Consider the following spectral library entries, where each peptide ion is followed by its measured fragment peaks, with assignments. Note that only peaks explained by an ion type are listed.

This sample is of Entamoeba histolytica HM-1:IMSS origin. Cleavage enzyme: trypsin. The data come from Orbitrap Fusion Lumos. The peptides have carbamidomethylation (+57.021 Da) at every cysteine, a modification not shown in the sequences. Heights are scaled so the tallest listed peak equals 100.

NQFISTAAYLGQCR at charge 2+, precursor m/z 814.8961
158.092 = 1.53 y(1)-NH3+,
175.119 = 10.08 y(1)+,
201.124 = 2.32 int(IS),
215.114 = 3.53 a(2)+,
225.098 = 3.00 b(2)-H2O+,
226.082 = 28.00 b(2)-NH3+,
233.165 = 6.25 int(FI-CO),
243.109 = 100.00 b(2)+,
261.160 = 2.96 int(FI),
276.134 = 2.09 int(QF),
318.123 = 2.87 y(2)-NH3+,
335.149 = 3.91 y(2)+,
348.192 = 2.65 int(FIS),
362.183 = 1.98 a(3)+,
372.166 = 2.49 b(3)-H2O+,
373.150 = 12.43 b(3)-NH3+,
390.177 = 63.82 b(3)+,
463.208 = 2.10 y(3)+,
475.267 = 1.73 a(4)+,
486.234 = 3.02 b(4)-NH3+,
503.204 = 3.22 y(4)-NH3+,
503.261 = 3.53 b(4)+,
520.229 = 15.94 y(4)+,
573.270 = 2.44 b(5)-NH3+,
590.294 = 1.66 b(5)+,
616.287 = 2.77 y(5)-NH3+,
633.314 = 11.47 y(5)+,
779.348 = 2.35 y(6)-NH3+,
796.376 = 18.42 y(6)+,
867.413 = 28.83 y(7)+,
938.450 = 33.96 y(8)+,
1022.477 = 1.60 y(9)-NH3+,
1039.497 = 46.44 y(9)+,
1108.517 = 3.13 y(10)-H2O+,
1109.514 = 3.14 y(10)-H2O+ iso1,
1126.529 = 93.02 y(10)+,
1221.604 = 1.59 y(11)-H2O+,
1222.598 = 2.24 y(11)-NH3+,
1239.614 = 41.87 y(11)+,
1369.665 = 1.66 y(12)-NH3+,
1386.682 = 31.93 y(12)+
Confidence in the match: 0.99

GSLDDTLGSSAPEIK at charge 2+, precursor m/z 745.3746
173.128 = 7.76 int(SL-CO),
201.123 = 9.47 int(SL),
227.102 = 15.08 int(PE),
229.119 = 9.70 int(LD),
240.134 = 33.76 b(3)-H2O+,
258.145 = 12.52 b(3)+,
260.197 = 25.10 y(2)+,
298.138 = 6.03 int(APE),
332.109 = 8.31 int(DDT),
340.185 = 10.56 int(PEI),
344.143 = 6.38 int(LDD),
355.160 = 6.91 b(4)-H2O+,
373.172 = 9.17 b(4)+,
486.293 = 77.73 y(4)+,
488.199 = 5.97 b(5)+,
557.329 = 12.30 y(5)+,
571.236 = 10.89 b(6)-H2O+,
589.245 = 9.89 b(6)+,
644.364 = 13.33 y(6)+,
684.320 = 7.02 b(7)-H2O+,
731.396 = 18.35 y(7)+,
788.414 = 100.00 y(8)+,
901.499 = 41.70 y(9)+,
1002.545 = 25.22 y(10)+,
1117.575 = 19.53 y(11)+,
1232.597 = 22.07 y(12)+
Confidence in the match: 0.99

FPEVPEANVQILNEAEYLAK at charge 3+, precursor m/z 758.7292
186.088 = 9.67 int(AN),
216.099 = 9.94 int(NE-CO),
218.150 = 24.45 y(2)+,
227.104 = 23.40 int(PE),
228.135 = 25.81 int(VQ),
244.093 = 19.32 int(NE),
245.130 = 10.57 b(2)+,
298.139 = 15.97 int(PEA),
326.172 = 19.14 int(PEV),
331.233 = 10.91 y(3)+,
357.177 = 9.84 int(LNE),
374.171 = 29.35 b(3)+,
412.183 = 19.60 int(PEAN),
444.172 = 11.62 int(NEAE),
473.240 = 29.96 b(4)+,
494.297 = 21.95 y(4)+,
511.250 = 15.03 int(PEANV),
623.341 = 15.30 y(5)+,
694.377 = 28.32 y(6)+,
699.336 = 16.94 b(6)+,
770.369 = 22.79 b(7)+,
805.412 = 9.87 y(7)-H2O+,
823.417 = 21.68 y(7)+,
884.415 = 100.00 b(8)+,
937.464 = 54.00 y(8)+,
983.481 = 22.83 b(9)+,
1050.548 = 50.78 y(9)+,
1111.535 = 35.01 b(10)+,
1163.630 = 23.16 y(10)+,
1224.620 = 12.94 b(11)+
Confidence in the match: 0.98